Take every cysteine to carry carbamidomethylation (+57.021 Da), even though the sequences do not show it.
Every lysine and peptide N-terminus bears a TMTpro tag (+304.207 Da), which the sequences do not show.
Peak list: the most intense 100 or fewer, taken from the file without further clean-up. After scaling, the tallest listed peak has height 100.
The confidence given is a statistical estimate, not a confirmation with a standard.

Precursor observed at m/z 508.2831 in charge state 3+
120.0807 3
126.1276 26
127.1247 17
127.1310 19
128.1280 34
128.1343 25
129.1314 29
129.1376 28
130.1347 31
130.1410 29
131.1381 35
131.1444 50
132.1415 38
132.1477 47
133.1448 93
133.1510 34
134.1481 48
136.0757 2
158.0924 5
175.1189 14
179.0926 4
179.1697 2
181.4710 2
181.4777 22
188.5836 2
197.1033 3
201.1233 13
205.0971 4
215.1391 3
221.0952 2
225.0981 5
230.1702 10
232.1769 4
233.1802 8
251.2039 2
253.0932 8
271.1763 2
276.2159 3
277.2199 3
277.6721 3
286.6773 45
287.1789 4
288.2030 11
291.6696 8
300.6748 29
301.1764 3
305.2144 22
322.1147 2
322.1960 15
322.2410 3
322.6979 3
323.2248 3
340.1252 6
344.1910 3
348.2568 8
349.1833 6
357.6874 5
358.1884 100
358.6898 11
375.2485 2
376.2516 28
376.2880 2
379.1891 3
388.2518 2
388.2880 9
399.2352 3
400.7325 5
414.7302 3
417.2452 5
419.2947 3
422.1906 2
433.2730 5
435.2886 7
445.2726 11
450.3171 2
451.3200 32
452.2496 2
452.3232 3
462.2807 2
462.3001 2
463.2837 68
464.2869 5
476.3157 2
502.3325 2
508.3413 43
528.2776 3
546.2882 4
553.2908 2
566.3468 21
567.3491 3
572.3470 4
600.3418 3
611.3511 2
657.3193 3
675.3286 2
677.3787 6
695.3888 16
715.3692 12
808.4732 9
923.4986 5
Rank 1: ASHDLEDK, very strong
Mods: only the fixed ones; Formula: C53[13C]14H109N13[15N]4O22; Precursor error: -0.6 ppm; Explained intensity: 76%; Protein match: Ubiquitin carboxyl-terminal hydrolase 25 (Usp25, P57080); Organism: Mus musculus
Interpreted peaks: 126.13 (reporter ion), 127.12 (reporter ion), 127.13 (reporter ion), 128.13 (reporter ion), 128.13 (reporter ion), 129.13 (reporter ion), 129.14 (reporter ion), 130.13 (reporter ion), 130.14 (reporter ion), 131.14 (reporter ion), 131.14 (reporter ion), 132.14 (reporter ion), 132.15 (reporter ion), 133.14 (reporter ion), 133.15 (reporter ion), 134.15 (reporter ion), 197.10 (int. SH-CO), 225.10 (int. SH), 253.09 (int. HD), 291.67 (b3-H2O++), 300.67 (b3++), 301.18 (b3++ M+1), 305.21 (intact tag), 322.11 (int. SHD-H2O), 340.13 (int. SHD), 348.26 (a1), 349.18 (b4-H2O++), 358.19 (b4++), 358.69 (b4++ M+1), 376.25 (b1), 414.73 (b5++), 435.29 (a2), 445.27 (b2-H2O), 451.32 (y1), 452.32 (y1 M+1), 463.28 (b2), 464.29 (b2 M+1), 566.35 (y2), 567.35 (y2 M+1), 572.35 (a3), 600.34 (b3), 677.38 (y3-H2O), 695.39 (y3), 715.37 (b4), 808.47 (y4), 923.50 (y5)

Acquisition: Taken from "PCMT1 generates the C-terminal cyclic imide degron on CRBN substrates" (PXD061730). Species listed for the study: Homo sapiens and Mus musculus. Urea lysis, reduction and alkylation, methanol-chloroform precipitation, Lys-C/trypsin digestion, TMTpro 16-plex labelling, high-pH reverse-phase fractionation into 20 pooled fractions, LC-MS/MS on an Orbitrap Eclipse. Recorded for this sample: run type: fraction series; material: hippocampus; tmt channels: wild type and Crbn knockout mice (4 each); fraction: 10. The digest was prepared with trypsin. Instrument used: Orbitrap Eclipse. Fragmentation used: HCD.